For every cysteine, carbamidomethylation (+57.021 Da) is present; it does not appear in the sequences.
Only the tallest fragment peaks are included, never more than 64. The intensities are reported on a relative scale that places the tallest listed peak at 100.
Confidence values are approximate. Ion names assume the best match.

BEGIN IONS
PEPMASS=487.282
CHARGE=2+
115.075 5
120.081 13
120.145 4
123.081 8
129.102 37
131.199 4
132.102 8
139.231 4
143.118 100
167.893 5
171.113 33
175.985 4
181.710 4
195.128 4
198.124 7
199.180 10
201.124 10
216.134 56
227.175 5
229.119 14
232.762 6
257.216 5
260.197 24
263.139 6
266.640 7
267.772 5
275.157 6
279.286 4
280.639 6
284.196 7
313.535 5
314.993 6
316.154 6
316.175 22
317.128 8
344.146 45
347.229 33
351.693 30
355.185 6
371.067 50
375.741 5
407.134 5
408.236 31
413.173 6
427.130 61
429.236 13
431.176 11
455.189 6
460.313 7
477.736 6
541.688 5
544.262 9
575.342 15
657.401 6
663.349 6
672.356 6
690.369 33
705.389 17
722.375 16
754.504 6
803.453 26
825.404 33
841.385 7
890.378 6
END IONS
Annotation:
132.102 → y1 +L
260.197 → y2 +K
347.229 → y3 +S
460.313 → y4 +I
575.342 → y5 +D
690.369 → y6 +D
803.453 → y7 +L
171.113 → b2 +GL
284.196 → b3 +L
672.356 → y6-H2O
143.118 → a2
344.146 → int. LDD
431.176 → int. DDIS
Peptide: GLLDDISKL (prob. 99%)
Mods: none; Monoisotopic mass: 972.5492 Da; Intensity explained: 36%; Bond coverage: 7 of 8; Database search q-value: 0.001; From protein: Protein BFR2 (aatf-1, Q9GUM5); Position in protein: 2-10; Precursor neutral mass: 972.549 Da

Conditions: In terms of species, the sample is from Caenorhabditis elegans. The proteins had been digested by chymotrypsin.